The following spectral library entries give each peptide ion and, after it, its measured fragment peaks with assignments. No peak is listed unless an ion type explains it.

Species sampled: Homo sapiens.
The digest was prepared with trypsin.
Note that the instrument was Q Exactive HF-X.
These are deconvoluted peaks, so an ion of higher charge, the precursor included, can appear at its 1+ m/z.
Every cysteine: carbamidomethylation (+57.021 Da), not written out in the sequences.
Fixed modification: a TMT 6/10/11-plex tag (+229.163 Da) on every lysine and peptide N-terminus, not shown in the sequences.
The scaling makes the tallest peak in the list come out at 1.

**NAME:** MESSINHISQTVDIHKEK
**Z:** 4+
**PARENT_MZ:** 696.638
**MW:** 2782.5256
MZ	Height	Annotation
110.07	1.000	H immonium
230.17	0.655	tag ion
376.28	0.158	y1
505.32	0.107	y2
664.32	0.268	b4
777.40	0.231	b5
862.58	0.147	y3
891.45	0.860	b6
999.64	0.251	y4
1000.51	0.156	a7
1011.48	0.129	b7-17
1028.51	0.349	b7
1112.72	0.408	y5
1227.75	0.163	y6
1427.87	0.180	y8
1538.90	0.089	y9-17
1642.96	0.761	y10
1756.04	0.178	y11
Chance of being right: 99%

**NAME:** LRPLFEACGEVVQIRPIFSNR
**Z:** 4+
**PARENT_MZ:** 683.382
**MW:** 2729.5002
MZ	Height	Annotation
102.06	0.073	E immonium
112.09	0.064	R-17 immonium
120.08	0.239	F immonium
133.04	0.053	C(cam) immonium
175.12	0.171	y1
183.15	0.079	int. PL-28
211.14	0.054	int. PL
230.17	0.122	tag ion
343.26	0.078	b1
482.33	0.132	b2-17
499.36	0.052	b2
579.38	0.073	b3-17
692.47	0.134	b4-17
733.40	0.250	y6
957.61	0.102	a6
985.61	0.159	b6
1056.64	0.070	b7
1113.62	0.061	y9-17
1188.68	0.065	a8
1216.67	0.067	b8
1229.71	0.053	y10
1273.70	0.144	b9
1328.78	0.110	y11
1374.74	0.125	a10
1402.74	0.568	b10
1501.81	0.204	b11
1514.85	0.152	y13
1600.88	0.069	b12
1674.88	0.131	y14
1745.92	0.177	y15
1874.96	0.072	y16
1998.12	0.053	b15
2730.51	1.000	p
Chance of being right: 99%

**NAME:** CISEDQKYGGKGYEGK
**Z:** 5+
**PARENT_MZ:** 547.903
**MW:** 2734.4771
MZ	Height	Annotation
102.06	0.072	E immonium
136.08	0.437	Y immonium
230.17	1.000	tag ion
362.21	0.094	a1
376.28	0.183	y1
390.20	0.394	b1
433.30	0.515	y2
475.29	0.083	a2
503.29	0.275	b2
545.31	0.156	y3-17
562.34	0.083	y3
572.31	0.143	b3-18
590.32	0.275	b3
719.36	0.086	b4
834.39	0.095	b5
1196.71	0.115	y7
1253.73	0.442	y8
1291.71	0.094	a7
1319.71	0.171	b7
1416.79	0.305	y9
1774.05	0.197	y10
1885.08	0.118	y11-17
1902.11	0.136	y11
2017.14	0.124	y12
Chance of being right: 99%

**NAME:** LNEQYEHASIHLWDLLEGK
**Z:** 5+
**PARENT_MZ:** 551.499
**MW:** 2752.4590
MZ	Height	Annotation
102.06	0.315	E immonium
110.07	0.734	H immonium
136.08	0.215	Y immonium
159.09	0.206	W immonium
230.17	0.421	tag ion
376.28	0.715	y1
433.30	0.959	y2
544.33	0.288	y3-18
562.34	0.489	y3
714.40	0.215	b4
1006.51	0.196	b6
1143.57	0.265	b7
1214.60	0.241	b8
1283.63	0.370	b9-18
1301.64	0.495	b9
1396.71	0.470	b10-18
1414.72	0.272	b10
1523.78	0.237	a11
1551.78	0.621	b11
1965.97	1.000	b14
Chance of being right: 99%

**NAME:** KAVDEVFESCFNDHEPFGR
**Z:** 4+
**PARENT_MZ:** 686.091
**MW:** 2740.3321
MZ	Height	Annotation
102.06	0.174	E immonium
110.07	1.000	H immonium
120.08	0.815	F immonium
133.04	0.192	C(cam) immonium
175.12	0.305	y1
199.11	0.086	int. EP-28
227.10	0.139	int. EP
230.17	0.762	tag ion
232.14	0.095	y2
267.11	0.085	int. HE
476.26	0.810	y4
587.43	0.087	b1
605.31	0.182	y5
742.37	0.331	y6
872.56	0.551	b4
971.44	0.092	y8
973.61	0.148	a5
1001.61	0.727	b5
1072.68	0.166	a6
1100.68	0.805	b6
1247.74	0.395	b7
1376.79	0.413	b8
1445.81	0.135	b9-18
1463.82	0.173	b9
Chance of being right: 99%